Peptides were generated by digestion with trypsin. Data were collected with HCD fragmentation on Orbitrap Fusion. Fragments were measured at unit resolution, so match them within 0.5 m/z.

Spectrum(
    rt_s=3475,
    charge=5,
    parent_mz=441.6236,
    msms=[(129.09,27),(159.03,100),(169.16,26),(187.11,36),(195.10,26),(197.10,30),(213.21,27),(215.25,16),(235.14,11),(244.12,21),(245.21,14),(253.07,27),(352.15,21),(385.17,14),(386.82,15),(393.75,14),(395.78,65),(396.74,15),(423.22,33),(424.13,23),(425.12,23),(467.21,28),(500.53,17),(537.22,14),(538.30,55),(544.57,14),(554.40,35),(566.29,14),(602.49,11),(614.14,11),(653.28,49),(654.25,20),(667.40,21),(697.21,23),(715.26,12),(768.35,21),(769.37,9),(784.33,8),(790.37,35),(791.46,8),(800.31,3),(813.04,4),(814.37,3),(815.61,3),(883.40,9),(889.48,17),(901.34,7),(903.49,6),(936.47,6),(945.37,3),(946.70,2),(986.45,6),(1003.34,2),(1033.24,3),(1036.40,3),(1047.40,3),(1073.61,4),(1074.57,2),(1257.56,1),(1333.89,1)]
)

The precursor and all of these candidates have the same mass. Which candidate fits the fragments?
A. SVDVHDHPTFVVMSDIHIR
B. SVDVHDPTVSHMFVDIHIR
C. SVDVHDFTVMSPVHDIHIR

Choice C, SVDVHDFTVMSPVHDIHIR.

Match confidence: 99%
Peak identities: [(425.12, "y3"), (213.21, "y3++"), (538.30, "y4"), (790.37, "y6"), (395.78, "y6++"), (889.48, "y7"), (986.45, "y8"), (1073.61, "y9"), (537.22, "y9++"), (187.11, "b2"), (800.31, "b7"), (901.34, "b8"), (500.53, "b9++"), (566.29, "b10++"), (169.16, "b2-H2O"), (883.40, "b8-H2O"), (159.03, "a2"), (653.28, "b6 or y5"), (791.46, "y6 iso1"), (1074.57, "y9 iso1")]